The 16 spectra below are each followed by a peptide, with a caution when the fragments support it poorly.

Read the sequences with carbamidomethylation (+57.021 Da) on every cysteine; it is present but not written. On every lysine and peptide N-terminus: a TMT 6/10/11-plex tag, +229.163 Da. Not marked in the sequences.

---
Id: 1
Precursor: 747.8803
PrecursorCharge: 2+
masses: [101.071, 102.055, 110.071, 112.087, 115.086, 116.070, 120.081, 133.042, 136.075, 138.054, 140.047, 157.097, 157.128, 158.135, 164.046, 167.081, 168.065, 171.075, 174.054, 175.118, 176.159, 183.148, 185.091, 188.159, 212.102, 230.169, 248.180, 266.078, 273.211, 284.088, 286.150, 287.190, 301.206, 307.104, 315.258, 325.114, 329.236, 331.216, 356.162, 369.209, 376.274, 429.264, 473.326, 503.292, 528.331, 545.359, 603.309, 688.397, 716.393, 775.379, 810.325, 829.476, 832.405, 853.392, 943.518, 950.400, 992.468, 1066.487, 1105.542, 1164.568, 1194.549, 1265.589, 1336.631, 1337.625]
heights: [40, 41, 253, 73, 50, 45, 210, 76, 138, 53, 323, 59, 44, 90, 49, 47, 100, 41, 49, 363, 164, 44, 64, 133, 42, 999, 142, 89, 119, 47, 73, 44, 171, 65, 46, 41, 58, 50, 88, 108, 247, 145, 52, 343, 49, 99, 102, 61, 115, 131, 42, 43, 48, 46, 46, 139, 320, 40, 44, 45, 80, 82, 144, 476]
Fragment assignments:
175.12,y1
503.29,y5
1066.49,y9
1194.55,y10
301.21,b1
429.26,b2
528.33,b3
992.47,b6
1105.54,b7
286.15,y3-NH3
950.40,y8-NH3
273.21,a1
101.07,imm Q
112.09,imm R-NH3
230.17,whole tag
Match: AQVW(+31.99)MDISGAR (confidence 0.70); else AQVWM(+31.99)DISGAR (confidence 0.20)
The doubt is over which residue is modified.

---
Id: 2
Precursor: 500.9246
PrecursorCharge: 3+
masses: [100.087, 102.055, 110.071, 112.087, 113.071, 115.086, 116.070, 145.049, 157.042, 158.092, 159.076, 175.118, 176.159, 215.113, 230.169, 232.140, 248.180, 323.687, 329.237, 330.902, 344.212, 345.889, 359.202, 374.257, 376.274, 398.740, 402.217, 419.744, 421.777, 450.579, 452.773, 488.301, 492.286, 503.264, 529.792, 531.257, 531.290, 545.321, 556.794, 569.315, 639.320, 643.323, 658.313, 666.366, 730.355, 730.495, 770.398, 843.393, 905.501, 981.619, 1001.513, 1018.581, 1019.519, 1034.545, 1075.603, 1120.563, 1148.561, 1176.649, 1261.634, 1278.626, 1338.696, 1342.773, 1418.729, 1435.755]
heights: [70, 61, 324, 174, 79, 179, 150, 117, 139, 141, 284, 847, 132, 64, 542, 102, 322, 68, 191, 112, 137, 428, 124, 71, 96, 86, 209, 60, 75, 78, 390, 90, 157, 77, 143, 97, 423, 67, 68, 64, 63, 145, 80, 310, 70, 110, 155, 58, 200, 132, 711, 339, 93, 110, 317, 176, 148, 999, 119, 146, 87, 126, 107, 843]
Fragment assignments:
175.12,y1
569.32,y5
666.37,y6
402.22,b2
531.26,b3
158.09,y1-NH3
905.50,y8-CH4SO
1034.55,y9-CH4SO
770.40,b5-CH4SO
1148.56,b9-CH4SO
503.26,a3
102.06,imm E
110.07,imm H
112.09,imm R-NH3
230.17,whole tag
Match: GDEM(+15.99)RPGSHIR via the M+1 peak (confidence 0.95)
Modifications: oxidation on M4; Chemical formula: C58[13C]4H103N20[15N]O20S; Explained intensity: 27%; Bonds covered: 5 of 10; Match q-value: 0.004

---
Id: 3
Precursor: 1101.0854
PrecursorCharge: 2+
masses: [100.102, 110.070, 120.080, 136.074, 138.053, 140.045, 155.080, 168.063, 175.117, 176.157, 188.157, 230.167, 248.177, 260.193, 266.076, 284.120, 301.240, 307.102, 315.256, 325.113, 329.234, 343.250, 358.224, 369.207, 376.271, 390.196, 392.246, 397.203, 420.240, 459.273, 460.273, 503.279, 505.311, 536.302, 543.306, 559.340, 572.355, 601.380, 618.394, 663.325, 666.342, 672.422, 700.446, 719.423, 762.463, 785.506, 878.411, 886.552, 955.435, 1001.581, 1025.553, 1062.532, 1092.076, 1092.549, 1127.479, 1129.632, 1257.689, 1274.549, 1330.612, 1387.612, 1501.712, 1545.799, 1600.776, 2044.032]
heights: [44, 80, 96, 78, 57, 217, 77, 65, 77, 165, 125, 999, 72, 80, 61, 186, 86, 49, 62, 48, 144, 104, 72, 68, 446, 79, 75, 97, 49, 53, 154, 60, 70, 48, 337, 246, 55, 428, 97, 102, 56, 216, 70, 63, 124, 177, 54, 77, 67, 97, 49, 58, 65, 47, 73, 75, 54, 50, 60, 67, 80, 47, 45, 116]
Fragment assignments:
376.27,y1
601.38,y3
700.45,y4
390.20,b1
503.28,b2
666.34,b3
955.44,b6
1127.48,b8
1274.55,b9
1387.61,b10
120.08,imm F
136.07,imm Y
230.17,whole tag
Match: CLYSSDGDFLIVPQK via the M+1 peak (confidence 0.99)
Modifications: only the fixed ones; Chemical formula: C94[13C]8H160N20[15N]2O29S; Explained intensity: 35%; Bonds covered: 10 of 14; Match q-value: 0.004

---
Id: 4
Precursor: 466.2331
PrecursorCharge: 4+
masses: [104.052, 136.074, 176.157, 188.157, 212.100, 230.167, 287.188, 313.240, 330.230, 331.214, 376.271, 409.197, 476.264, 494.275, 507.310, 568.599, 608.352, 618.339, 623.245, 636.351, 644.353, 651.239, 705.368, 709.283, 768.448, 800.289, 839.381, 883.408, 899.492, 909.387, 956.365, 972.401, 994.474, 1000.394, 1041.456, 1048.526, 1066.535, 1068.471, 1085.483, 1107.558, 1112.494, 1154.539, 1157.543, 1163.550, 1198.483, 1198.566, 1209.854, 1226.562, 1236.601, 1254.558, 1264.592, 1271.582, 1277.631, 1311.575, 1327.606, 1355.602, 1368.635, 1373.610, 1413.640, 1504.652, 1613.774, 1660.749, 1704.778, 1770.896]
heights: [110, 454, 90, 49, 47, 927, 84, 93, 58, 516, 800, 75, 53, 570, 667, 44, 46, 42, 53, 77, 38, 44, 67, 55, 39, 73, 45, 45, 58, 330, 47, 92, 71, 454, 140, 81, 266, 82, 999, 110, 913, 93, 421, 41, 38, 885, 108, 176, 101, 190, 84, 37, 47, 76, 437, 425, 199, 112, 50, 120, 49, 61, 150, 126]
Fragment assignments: none made
Match: unknown

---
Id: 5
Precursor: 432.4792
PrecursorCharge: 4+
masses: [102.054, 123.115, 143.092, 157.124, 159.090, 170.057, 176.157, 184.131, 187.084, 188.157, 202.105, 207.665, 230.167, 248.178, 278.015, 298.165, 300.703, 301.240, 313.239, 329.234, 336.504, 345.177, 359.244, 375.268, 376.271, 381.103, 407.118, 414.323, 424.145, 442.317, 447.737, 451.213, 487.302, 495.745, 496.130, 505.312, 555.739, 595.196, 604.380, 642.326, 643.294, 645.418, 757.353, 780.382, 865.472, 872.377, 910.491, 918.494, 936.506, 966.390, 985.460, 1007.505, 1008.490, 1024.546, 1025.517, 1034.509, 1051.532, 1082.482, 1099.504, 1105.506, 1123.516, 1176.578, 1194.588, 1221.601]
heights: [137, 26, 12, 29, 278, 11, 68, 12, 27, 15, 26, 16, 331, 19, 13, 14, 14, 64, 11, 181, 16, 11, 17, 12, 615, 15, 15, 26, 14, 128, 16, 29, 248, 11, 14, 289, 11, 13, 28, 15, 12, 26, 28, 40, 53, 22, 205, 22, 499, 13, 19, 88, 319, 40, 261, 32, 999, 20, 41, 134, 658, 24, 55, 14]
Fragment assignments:
376.27,y1
505.31,y2
604.38,y3
872.38,y5
985.46,y6
1099.50,y7
643.29,y8^2+
329.23,b1
442.32,b2
1008.49,b6
1123.52,b7
359.24,y1-NH3
487.30,y2-H2O
1082.48,y7-NH3
1105.51,b7-H2O
301.24,a1
414.32,a2
381.10,int. NLD(+37.95)
496.13,int. NLD(+37.95)D
102.05,imm E
159.09,imm W
230.17,whole tag
Match: VIWNLDDVEK + a calcium ion in place of two protons (+37.947 Da) (site open) (confidence 0.90)

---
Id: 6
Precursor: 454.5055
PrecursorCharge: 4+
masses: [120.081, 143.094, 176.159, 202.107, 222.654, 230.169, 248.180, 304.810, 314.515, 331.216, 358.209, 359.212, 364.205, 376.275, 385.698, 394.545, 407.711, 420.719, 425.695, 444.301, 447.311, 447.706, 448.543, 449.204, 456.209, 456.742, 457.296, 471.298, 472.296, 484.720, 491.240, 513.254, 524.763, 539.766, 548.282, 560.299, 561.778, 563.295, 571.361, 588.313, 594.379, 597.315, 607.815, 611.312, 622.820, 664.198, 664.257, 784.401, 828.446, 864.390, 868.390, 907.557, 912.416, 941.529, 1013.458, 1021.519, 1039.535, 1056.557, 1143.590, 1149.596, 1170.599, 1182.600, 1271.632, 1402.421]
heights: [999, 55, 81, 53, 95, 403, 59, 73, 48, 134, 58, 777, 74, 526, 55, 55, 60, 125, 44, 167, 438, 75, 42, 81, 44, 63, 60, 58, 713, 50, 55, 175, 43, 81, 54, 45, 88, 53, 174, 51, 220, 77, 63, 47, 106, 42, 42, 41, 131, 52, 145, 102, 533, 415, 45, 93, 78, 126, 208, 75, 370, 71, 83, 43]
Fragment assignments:
376.28,y1
447.31,y2
594.38,y3
1056.56,y7
1143.59,y8
622.82,y9^2+
359.21,b1
472.30,b2
571.36,b3
912.42,b6
1039.54,y7-NH3
563.30,y8-H2O^2+
331.22,a1
444.30,a2
120.08,imm F
230.17,whole tag
Match: EIVTSDLPVFAK + a calcium ion in place of two protons (+37.947 Da) (site open) (confidence 0.90)

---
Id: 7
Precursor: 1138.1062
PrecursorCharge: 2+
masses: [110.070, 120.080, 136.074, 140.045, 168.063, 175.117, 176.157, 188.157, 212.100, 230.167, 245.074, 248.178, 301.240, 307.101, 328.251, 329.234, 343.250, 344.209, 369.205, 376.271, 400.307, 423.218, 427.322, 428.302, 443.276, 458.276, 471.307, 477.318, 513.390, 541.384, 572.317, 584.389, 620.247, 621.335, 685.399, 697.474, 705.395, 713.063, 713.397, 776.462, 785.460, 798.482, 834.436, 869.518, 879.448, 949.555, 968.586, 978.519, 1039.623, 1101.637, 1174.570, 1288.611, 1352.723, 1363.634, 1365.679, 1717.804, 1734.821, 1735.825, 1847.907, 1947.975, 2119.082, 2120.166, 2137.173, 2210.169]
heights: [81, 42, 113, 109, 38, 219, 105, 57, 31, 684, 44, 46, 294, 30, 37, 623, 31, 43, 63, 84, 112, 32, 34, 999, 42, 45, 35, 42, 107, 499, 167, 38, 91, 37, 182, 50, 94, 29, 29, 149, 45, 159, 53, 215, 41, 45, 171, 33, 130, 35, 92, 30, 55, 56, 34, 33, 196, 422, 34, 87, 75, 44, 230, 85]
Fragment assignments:
175.12,y1
705.40,y6
834.44,y7
1174.57,y10
1288.61,y11
1734.82,y15
1847.91,y16
329.23,b1
428.30,b2
541.38,b3
1101.64,b8
1717.80,y15-NH3
301.24,a1
400.31,a2
513.39,a3
212.10,int. NP
120.08,imm F
230.17,whole tag
Match: VVIPTTFNPNEEGNFVLR (confidence 0.90)
Modifications: only the fixed ones; Chemical formula: C101[13C]4H164N25[15N]O30; Explained intensity: 52%; Bonds covered: 8 of 17; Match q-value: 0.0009; Cleavage: one end was not made by the enzyme

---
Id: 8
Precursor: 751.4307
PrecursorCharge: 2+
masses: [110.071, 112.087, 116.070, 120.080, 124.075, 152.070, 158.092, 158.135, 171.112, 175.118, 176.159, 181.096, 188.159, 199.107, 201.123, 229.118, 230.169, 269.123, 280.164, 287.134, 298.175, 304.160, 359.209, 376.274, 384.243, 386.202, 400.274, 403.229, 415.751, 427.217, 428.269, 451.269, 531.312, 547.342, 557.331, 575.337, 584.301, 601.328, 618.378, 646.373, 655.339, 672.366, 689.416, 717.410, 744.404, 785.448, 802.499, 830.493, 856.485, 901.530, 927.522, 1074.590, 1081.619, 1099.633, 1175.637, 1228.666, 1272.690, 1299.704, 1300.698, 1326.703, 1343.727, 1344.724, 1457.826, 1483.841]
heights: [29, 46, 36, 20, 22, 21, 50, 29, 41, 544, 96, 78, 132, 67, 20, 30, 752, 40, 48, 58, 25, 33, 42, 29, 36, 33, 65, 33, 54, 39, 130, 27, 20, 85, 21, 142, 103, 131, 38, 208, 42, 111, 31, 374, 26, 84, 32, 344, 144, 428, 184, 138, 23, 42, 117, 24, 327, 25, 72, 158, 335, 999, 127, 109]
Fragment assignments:
175.12,y1
304.16,y2
403.23,y3
601.33,y5
672.37,y6
785.45,y7
856.49,y8
927.52,y9
1074.59,y10
1175.64,y11
428.27,b2
575.34,b3
646.37,b4
717.41,b5
830.49,b6
901.53,b7
1099.63,b9
158.09,y1-NH3
287.13,y2-NH3
386.20,y3-NH3
584.30,y5-NH3
655.34,y6-NH3
557.33,b3-H2O
1081.62,b9-H2O
400.27,a2
547.34,a3
618.38,a4
689.42,a5
802.50,a6
171.11,int. PT-CO
181.10,int. PT-H2O
199.11,int. PT
201.12,int. TV
229.12,int. VE
280.16,int. PTV-H2O
298.18,int. PTV
427.22,int. PTVE
112.09,imm R-NH3
120.08,imm F
230.17,whole tag
Match: PTFAALAPTVER (confidence 0.99)
Modifications: only the fixed ones; Chemical formula: C66[13C]4H113N16[15N]O19; Explained intensity: 64%; Bonds covered: 10 of 11; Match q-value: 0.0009

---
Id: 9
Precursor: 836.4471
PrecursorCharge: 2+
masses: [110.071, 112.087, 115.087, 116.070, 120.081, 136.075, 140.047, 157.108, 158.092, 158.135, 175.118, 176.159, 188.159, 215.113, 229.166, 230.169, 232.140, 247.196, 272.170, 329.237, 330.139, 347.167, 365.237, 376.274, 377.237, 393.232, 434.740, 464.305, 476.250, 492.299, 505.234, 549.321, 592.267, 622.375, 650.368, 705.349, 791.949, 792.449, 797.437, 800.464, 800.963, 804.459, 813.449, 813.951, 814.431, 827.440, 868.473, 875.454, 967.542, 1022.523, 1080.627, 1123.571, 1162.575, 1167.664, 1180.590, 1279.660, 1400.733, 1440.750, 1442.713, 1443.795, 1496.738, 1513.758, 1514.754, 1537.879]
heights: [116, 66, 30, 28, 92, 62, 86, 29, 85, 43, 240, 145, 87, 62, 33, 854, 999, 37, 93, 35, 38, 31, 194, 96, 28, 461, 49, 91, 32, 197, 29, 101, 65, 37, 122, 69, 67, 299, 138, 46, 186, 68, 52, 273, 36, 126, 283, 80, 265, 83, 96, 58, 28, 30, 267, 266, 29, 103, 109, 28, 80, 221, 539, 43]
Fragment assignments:
175.12,y1
232.14,y2
347.17,y3
505.23,y5
592.27,y6
705.35,y7
875.45,y9
1022.52,y10
1123.57,y11
1180.59,y12
1279.66,y13
393.23,b1
492.30,b2
549.32,b3
650.37,b4
797.44,b5
868.47,b6
967.54,b7
1080.63,b8
1167.66,b9
1440.75,b12
157.11,y1-H2O
158.09,y1-NH3
215.11,y2-NH3
330.14,y3-NH3
1162.58,y12-H2O
365.24,a1
464.31,a2
622.38,a4
827.44,parent-H2O^2+
112.09,imm R-NH3
120.08,imm F
136.08,imm Y
230.17,whole tag
Match: YVGTFAVISSADGR (confidence 0.99)
Modifications: only the fixed ones; Chemical formula: C72[13C]4H119N18[15N]O23; Explained intensity: 66%; Bonds covered: 12 of 13; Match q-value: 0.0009; Cleavage: one end was not made by the enzyme

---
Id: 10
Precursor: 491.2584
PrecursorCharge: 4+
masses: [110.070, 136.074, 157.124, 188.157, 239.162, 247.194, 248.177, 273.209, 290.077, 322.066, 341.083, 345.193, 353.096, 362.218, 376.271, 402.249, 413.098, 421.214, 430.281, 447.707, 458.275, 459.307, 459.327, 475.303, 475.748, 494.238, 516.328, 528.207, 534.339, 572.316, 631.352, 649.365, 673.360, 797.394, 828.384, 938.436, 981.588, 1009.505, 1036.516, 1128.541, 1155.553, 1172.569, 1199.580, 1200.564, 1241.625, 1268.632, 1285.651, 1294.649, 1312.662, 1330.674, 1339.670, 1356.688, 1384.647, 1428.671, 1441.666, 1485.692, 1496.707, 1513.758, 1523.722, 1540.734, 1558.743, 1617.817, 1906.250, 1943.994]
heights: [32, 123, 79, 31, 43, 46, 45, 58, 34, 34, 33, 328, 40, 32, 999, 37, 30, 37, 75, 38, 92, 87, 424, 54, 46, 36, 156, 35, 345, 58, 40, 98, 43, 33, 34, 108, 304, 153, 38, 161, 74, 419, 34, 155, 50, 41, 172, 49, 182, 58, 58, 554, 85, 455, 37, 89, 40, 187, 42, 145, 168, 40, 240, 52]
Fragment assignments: none made
Match: unknown

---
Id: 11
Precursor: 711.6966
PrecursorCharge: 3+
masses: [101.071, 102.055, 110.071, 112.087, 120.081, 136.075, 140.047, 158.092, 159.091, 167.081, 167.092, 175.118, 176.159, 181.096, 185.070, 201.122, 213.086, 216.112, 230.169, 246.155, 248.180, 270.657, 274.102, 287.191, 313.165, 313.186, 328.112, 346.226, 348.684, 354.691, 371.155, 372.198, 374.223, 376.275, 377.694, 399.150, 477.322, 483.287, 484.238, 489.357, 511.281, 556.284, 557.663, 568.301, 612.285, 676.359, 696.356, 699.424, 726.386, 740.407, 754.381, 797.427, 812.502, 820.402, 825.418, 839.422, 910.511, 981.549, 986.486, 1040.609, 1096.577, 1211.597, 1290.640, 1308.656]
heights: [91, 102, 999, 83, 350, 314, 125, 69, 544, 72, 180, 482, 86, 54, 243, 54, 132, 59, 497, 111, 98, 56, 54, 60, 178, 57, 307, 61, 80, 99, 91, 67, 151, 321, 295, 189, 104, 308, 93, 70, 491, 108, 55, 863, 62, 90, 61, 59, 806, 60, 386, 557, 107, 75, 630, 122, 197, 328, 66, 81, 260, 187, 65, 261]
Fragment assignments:
175.12,y1
246.16,y2
556.28,y4
740.41,y6
797.43,y7
910.51,y8
981.55,y9
1096.58,y10
1211.60,y11
1308.66,y12
287.19,b1
374.22,b2
511.28,b3
568.30,b4
754.38,b5
377.69,b5^2+
825.42,b6
612.29,b10^2+
158.09,y1-NH3
1290.64,y12-H2O
346.23,a2
483.29,a3
726.39,a5
213.09,int. PN(+0.98)
313.19,int. ALGA
328.11,int. PN(+0.98)D
399.15,int. APN(+0.98)D
110.07,imm H
112.09,imm R-NH3
120.08,imm F
136.08,imm Y
159.09,imm W
230.17,whole tag
Match: GSHGWAPN(+0.98)DALGAIFYAR (confidence 0.99)
Modifications: deamidation on N8; Chemical formula: C95[13C]4H142N25[15N]O27; Explained intensity: 77%; Bonds covered: 15 of 17; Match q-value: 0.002

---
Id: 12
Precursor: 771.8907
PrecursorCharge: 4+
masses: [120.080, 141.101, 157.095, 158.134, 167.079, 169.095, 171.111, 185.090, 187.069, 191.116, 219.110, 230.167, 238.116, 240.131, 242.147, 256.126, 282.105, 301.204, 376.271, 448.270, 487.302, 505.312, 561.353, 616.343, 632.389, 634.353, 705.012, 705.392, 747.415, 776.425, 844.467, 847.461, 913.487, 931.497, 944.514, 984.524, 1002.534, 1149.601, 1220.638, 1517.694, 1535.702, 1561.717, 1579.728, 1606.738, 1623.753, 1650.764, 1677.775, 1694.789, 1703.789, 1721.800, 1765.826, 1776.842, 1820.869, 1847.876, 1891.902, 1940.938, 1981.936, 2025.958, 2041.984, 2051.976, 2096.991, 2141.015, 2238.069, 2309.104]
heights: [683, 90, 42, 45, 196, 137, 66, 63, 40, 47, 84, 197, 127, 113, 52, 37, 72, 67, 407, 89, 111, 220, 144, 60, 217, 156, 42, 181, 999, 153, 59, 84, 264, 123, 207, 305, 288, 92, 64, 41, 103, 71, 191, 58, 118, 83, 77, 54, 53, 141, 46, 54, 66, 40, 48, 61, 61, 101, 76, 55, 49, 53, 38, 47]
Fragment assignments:
376.27,y1
505.31,y2
634.35,y3
705.39,y4
776.43,y5
847.46,y6
944.51,y7
1623.75,y14
1694.79,y15
1765.83,y16
301.20,b1
448.27,b2
561.35,b3
632.39,b4
747.42,b5
844.47,b6
931.50,b7
1002.53,b8
1149.60,b9
1220.64,b10
2141.02,b20
2238.07,b21
2309.10,b22
487.30,y2-H2O
616.34,y3-H2O
1606.74,y14-NH3
1677.78,y15-NH3
1847.88,y17-NH3
913.49,b7-H2O
984.52,b8-H2O
2051.98,b19-H2O
141.10,int. AP-CO
157.10,int. PS-CO
167.08,int. PS-H2O
169.10,int. AP
171.11,int. AV
185.09,int. PS
187.07,int. AD
191.12,int. AF-CO
219.11,int. AF
238.12,int. PSA-H2O
240.13,int. AAP
242.15,int. AVA
256.13,int. PSA
120.08,imm F
230.17,whole tag
Match: AFLADPSAFAVAAPAAETTAPAAAEEK with a calcium ion in place of two protons (+37.947 Da); the site is not settled (confidence 0.90)

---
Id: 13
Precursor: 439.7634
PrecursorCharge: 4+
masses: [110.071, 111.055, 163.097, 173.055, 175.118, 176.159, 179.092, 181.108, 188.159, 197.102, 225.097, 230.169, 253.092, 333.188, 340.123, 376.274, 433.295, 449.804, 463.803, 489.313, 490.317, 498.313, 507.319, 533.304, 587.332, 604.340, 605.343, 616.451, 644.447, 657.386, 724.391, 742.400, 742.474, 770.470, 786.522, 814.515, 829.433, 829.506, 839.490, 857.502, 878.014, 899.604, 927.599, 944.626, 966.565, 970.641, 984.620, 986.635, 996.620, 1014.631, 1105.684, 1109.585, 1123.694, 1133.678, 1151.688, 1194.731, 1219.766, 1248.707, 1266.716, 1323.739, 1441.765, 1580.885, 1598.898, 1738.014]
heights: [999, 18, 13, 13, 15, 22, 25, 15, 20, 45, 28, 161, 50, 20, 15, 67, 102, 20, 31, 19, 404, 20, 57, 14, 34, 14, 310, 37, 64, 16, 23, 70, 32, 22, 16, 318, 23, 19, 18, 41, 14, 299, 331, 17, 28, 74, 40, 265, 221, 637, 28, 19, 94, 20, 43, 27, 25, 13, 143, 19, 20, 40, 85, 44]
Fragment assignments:
376.27,y1
433.30,y2
490.32,y3
605.34,y4
742.40,y5
829.43,y6
644.45,b2
814.52,b4
927.60,b5
1014.63,b6
1151.69,b7
1266.72,b8
1323.74,b9
587.33,y4-H2O
724.39,y5-H2O
996.62,b6-H2O
1133.68,b7-H2O
1248.71,b8-H2O
616.45,a2
786.52,a4
899.60,a5
986.64,a6
1123.69,a7
173.06,int. DG
197.10,int. SH-CO
225.10,int. SH
253.09,int. HD
340.12,int. SHD
110.07,imm H
230.17,whole tag
Match: GKP(+15.99)GLSHDGGK (confidence 0.75); else anything else (confidence 0.25)

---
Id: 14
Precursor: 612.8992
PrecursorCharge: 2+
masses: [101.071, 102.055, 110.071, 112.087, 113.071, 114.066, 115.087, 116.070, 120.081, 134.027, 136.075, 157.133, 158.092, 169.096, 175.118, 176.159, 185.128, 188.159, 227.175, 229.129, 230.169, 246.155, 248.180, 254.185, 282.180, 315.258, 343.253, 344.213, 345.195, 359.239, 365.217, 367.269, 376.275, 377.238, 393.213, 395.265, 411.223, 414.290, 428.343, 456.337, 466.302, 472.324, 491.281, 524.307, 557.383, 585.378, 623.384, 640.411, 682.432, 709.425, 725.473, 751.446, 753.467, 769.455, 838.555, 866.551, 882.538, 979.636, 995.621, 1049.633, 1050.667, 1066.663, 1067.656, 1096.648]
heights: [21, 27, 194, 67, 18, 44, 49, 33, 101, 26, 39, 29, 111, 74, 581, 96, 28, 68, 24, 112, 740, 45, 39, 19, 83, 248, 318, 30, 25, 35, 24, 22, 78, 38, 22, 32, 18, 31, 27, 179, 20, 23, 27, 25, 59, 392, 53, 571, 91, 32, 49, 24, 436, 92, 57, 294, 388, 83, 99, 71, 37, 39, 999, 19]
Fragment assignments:
175.12,y1
246.16,y2
359.24,y3
472.32,y4
640.41,y6
769.46,y7
882.54,y8
343.25,b1
456.34,b2
585.38,b3
682.43,b4
753.47,b5
866.55,b6
979.64,b7
1050.67,b8
158.09,y1-NH3
229.13,y2-NH3
623.38,y6-NH3
751.45,y7-H2O
315.26,a1
428.34,a2
557.38,a3
725.47,a5
838.56,a6
157.13,int. AI-CO
169.10,int. PA
185.13,int. AI
227.18,int. II
282.18,int. PAI
395.27,int. PAII
411.22,int. LEPA
466.30,int. PAIIA
102.06,imm E
112.09,imm R-NH3
230.17,whole tag
Match: ILEPAIIAR (confidence 0.99)
Modifications: only the fixed ones; Chemical formula: C54[13C]4H102N13[15N]O14; Explained intensity: 70%; Bonds covered: 8 of 8; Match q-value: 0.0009; Cleavage: one end was not made by the enzyme

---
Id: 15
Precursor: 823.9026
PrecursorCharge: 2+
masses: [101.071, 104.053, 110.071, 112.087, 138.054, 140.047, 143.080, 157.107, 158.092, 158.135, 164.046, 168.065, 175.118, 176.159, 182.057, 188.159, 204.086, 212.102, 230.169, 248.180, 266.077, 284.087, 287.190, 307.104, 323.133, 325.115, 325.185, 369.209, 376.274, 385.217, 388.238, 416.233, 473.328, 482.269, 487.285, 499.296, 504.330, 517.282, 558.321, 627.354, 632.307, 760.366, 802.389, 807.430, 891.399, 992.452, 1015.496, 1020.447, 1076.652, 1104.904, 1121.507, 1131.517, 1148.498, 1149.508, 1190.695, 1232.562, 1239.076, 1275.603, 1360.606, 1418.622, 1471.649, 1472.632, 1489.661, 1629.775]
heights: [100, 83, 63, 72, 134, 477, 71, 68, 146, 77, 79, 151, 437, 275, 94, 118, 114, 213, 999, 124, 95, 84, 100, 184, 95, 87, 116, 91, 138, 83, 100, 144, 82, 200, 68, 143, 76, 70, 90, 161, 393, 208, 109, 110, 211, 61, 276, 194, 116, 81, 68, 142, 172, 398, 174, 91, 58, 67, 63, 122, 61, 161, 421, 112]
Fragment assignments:
175.12,y1
499.30,y4
627.35,y5
1015.50,y9
1360.61,y12
287.19,b1
416.23,b2
517.28,b3
632.31,b4
760.37,b6
891.40,b7
1020.45,b8
1148.50,b9
157.11,y1-H2O
158.09,y1-NH3
385.22,y3-NH3
482.27,y4-NH3
388.24,a2
992.45,a8
325.19,int. PNL
101.07,imm Q
104.05,imm M
112.09,imm R-NH3
230.17,whole tag
Match: GETN(+0.98)GAMEQPNLR (confidence 0.99)
Modifications: deamidation on N4; Chemical formula: C64[13C]4H112N19[15N]O25S; Explained intensity: 46%; Bonds covered: 9 of 12; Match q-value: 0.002

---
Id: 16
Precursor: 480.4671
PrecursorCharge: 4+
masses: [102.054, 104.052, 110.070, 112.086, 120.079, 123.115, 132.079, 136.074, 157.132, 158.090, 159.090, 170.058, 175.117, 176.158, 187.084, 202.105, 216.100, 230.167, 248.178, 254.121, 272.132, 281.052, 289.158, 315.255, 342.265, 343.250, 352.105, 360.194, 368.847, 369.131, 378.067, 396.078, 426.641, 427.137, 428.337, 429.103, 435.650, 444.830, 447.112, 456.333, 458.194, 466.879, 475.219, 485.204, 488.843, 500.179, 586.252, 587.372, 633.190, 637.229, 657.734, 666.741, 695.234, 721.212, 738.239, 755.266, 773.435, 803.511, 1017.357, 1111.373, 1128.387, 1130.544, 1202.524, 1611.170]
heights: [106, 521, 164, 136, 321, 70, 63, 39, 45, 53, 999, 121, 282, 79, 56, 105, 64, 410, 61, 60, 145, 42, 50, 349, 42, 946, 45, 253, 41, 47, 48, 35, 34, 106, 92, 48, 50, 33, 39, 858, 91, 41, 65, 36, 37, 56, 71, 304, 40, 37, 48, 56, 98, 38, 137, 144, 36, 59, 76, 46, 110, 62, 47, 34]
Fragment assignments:
175.12,y1
289.16,y2
360.19,y3
475.22,y4
435.65,y7^2+
1017.36,y8
666.74,y10^2+
343.25,b1
456.33,b2
587.37,b3
1202.52,b7
158.09,y1-NH3
272.13,y2-NH3
458.19,y4-NH3
586.25,y5-NH3
426.64,y7-H2O^2+
427.14,y7-NH3^2+
500.18,y8-H2O^2+
1128.39,y9-H2O
657.73,y10-H2O^2+
315.26,a1
428.34,a2
396.08,int. D(+37.95)NQ
102.05,imm E
104.05,imm M
112.09,imm R-NH3
120.08,imm F
159.09,imm W
230.17,whole tag
Match: IIMWEFDNQDANR with a calcium ion in place of two protons (+37.947 Da); the site is not settled (confidence 0.90)

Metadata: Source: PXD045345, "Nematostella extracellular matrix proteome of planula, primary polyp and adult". The material is from Nematostella vectensis. Cleavage enzyme: trypsin. MS instrument: Q Exactive.